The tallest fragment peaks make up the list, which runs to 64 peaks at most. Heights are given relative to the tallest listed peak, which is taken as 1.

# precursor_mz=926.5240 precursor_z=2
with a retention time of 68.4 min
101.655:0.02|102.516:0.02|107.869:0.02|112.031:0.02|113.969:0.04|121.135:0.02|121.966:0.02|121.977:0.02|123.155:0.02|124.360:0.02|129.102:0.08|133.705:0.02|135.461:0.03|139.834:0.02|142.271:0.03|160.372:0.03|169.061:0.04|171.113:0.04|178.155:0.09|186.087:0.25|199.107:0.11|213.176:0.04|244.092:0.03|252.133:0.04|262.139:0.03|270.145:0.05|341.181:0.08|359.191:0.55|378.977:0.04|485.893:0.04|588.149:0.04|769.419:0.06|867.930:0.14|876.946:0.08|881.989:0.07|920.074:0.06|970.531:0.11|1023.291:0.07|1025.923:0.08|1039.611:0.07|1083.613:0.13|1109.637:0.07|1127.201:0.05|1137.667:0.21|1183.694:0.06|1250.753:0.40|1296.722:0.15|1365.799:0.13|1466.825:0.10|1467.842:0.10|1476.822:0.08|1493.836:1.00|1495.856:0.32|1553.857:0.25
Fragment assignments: 169.06 -> b2-NH3+, 171.11 -> internal-GL, 186.09 -> b2+, 199.11 -> internal-PT, 244.09 -> internal-NE, 252.13 -> internal-PTA-H2O, 262.14 -> y3+, 270.15 -> internal-PTA, 341.18 -> y4-H2O+, 359.19 -> y4+, 769.42 -> b8+, 881.99 -> b17++, 970.53 -> y9+, 1083.61 -> y10+, 1137.67 -> b11+, 1250.75 -> b12+, 1296.72 -> y12+, 1466.83 -> y14+, 1476.82 -> b14-NH3+, 1493.84 -> b14+, 1553.86 -> y15+
Proposed sequence: GQISGLNVLRVINEPTAA (prob. 99%)
Modifications: none
Precursor error: +6.5 ppm
Backbone bonds with an ion: 11 of 17
From protein: Stress-70 protein, mitochondrial (HSPA9, Q3ZCH0)
Protein positions: 209-226
Taxon: Bos taurus
Precursor neutral mass: 1851.033 Da
Residues the ladder does not order: G1-Q2, G5-L6, N7-V8, R10-V11, N13-E14, T16-A17

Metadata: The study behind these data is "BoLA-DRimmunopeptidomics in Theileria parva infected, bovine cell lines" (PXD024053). The analysed material came from Bos taurus. Protease digestion: not performed.